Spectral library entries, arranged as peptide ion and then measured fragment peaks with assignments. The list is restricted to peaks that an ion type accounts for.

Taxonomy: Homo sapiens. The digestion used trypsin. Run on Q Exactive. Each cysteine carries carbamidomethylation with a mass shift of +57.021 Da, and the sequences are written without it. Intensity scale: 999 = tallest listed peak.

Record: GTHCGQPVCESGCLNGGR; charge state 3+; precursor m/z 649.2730
283.141 10 int(GQP)
289.162 17 y3
360.642 18 b7-H2O 2+
369.654 82 b7 2+
403.202 30 y4
466.703 24 y9-NH3 2+
516.287 33 y5
641.244 272 b6
733.340 191 y7
820.372 541 y8
837.370 134 b8
949.415 324 y9
1109.445 999 y10
Confidence in the match: 0.99

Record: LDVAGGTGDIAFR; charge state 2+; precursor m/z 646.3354
175.119 14 y1
201.123 31 a2
229.118 45 b2
286.139 16 int(DVA)
328.188 36 b3
393.228 10 y3
506.308 108 y4
603.325 56 y5-H2O
678.355 87 y6
836.425 232 y8
893.447 999 y9
964.485 993 y10
Confidence in the match: 0.99

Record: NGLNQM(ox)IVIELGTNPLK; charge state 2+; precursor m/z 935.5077
172.072 20 b2
268.129 12 b3-NH3
285.156 37 b3
357.251 94 y3
390.145 20 int(NQM(ox))
471.294 37 y4
503.232 40 int(LNQM(ox))
510.228 31 b5-NH3
527.261 30 b5
629.364 256 y6
657.268 73 b6-NH3
742.449 182 y7
853.482 62 y8-H2O
871.493 440 y8
984.577 904 y9
1083.644 999 y10
1196.740 677 y11
1279.772 510 y12-CH4SO
Confidence in the match: 0.99